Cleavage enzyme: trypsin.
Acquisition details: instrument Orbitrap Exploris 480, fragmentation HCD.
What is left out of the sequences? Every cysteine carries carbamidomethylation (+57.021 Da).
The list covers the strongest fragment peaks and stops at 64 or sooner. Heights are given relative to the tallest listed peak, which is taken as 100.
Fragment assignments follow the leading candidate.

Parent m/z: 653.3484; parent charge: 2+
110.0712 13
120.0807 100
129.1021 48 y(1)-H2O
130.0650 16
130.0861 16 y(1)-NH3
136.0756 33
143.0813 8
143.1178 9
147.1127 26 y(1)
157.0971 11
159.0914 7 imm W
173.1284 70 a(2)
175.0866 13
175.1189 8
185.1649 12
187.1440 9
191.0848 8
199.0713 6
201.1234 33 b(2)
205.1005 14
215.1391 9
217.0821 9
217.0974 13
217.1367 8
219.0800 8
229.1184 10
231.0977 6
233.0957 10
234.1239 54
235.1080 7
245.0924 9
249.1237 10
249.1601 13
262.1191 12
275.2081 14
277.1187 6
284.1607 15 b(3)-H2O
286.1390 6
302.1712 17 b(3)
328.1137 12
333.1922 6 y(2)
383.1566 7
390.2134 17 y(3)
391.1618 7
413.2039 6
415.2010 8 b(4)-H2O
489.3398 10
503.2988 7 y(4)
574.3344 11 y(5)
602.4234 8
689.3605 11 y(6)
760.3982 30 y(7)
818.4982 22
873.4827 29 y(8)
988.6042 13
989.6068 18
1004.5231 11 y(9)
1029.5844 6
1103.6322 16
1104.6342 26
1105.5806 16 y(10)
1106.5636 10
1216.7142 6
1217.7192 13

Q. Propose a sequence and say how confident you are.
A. SITMIADALGWK
P(correct): 99%

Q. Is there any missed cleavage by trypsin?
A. The peptide contains none.

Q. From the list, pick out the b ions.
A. b2 and b3.

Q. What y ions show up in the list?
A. y1, y2, y3, y4, y5, y6, y7, y8, y9 and y10.